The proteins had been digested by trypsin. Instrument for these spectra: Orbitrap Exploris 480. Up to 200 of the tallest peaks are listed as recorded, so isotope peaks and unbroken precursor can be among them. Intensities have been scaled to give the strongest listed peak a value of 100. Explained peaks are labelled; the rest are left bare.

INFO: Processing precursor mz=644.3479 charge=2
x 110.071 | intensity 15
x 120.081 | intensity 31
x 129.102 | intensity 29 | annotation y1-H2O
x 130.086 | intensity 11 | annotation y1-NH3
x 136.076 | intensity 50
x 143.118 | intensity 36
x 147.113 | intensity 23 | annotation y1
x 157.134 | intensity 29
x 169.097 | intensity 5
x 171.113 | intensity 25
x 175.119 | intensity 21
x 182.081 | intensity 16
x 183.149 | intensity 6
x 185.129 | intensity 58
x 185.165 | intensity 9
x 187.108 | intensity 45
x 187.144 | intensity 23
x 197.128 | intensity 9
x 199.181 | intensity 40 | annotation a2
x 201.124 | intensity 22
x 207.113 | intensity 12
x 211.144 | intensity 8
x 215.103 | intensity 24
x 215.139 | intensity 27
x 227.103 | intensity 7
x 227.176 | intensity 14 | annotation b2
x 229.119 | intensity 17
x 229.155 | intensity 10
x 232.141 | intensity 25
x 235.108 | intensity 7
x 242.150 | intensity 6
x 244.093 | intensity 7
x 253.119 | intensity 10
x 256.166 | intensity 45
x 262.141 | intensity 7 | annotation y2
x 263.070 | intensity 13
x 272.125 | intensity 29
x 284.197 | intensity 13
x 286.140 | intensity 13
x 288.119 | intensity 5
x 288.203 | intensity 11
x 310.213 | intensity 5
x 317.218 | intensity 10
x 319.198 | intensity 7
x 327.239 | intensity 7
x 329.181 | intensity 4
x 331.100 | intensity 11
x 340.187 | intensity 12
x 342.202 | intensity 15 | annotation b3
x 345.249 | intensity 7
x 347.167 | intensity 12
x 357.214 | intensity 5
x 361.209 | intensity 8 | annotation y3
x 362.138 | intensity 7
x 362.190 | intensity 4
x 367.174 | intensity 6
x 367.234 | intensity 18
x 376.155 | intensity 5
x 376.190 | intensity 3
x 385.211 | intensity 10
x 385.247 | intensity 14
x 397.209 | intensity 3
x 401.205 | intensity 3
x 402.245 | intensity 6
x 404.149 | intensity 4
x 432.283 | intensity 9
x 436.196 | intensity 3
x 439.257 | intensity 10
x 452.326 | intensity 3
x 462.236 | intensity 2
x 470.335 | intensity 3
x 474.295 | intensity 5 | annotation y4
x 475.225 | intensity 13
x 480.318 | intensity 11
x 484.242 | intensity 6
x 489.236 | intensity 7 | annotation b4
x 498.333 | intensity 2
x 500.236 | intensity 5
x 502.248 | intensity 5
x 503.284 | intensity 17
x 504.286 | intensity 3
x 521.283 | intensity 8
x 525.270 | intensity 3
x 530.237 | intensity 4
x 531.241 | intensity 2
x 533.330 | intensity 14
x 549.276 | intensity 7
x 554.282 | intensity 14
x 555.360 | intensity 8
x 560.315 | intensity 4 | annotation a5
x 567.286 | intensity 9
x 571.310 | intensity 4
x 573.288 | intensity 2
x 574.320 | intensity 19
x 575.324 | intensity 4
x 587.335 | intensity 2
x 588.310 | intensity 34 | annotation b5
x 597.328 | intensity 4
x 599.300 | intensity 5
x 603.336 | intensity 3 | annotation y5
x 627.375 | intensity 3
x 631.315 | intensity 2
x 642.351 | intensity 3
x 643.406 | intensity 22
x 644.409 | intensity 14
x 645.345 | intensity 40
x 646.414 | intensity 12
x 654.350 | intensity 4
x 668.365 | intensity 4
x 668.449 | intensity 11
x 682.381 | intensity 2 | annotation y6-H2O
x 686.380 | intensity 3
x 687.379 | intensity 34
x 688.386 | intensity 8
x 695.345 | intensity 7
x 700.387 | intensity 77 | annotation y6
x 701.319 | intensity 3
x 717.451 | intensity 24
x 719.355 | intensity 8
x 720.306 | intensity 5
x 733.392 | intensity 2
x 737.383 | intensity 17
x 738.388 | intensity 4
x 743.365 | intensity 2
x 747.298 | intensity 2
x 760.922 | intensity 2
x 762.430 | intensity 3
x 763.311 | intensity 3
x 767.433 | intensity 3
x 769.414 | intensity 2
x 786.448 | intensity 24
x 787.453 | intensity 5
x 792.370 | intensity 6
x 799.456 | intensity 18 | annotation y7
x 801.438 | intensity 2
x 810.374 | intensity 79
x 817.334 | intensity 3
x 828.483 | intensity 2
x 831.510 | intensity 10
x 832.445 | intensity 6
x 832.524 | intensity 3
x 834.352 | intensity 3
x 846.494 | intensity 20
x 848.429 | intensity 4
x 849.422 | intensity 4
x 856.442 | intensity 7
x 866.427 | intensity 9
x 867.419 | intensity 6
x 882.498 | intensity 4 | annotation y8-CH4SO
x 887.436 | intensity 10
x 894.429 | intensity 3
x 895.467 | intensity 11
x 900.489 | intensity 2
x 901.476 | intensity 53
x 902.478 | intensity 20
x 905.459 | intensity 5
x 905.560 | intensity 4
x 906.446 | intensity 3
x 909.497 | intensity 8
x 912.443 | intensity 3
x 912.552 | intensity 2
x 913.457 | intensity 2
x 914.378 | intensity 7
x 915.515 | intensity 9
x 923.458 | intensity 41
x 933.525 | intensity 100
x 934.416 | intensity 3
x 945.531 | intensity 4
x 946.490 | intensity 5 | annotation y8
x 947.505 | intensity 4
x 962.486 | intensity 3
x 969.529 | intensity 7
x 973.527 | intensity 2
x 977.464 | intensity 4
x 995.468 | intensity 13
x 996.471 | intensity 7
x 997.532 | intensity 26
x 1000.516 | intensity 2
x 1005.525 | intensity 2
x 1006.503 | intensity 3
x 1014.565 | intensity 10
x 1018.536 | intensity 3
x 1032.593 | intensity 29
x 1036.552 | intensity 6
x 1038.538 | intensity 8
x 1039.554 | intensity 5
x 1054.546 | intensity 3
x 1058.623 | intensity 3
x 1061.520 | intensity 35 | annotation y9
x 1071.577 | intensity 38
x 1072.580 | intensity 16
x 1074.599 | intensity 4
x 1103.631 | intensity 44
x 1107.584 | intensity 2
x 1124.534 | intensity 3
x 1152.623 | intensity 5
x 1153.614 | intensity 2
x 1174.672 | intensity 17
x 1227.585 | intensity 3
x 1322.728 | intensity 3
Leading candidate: LLDM(+15.99)VPEIVDK
How sure: fairly confident, 90%
Other candidates: nothing close
Mods: oxidation on M4 | Elemental formula: C57H98N12O19S | Precursor mass error: +1.6 ppm | Matched intensity: 14% | Bond coverage: 9 of 10 | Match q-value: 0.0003 | Residues the ladder does not order: none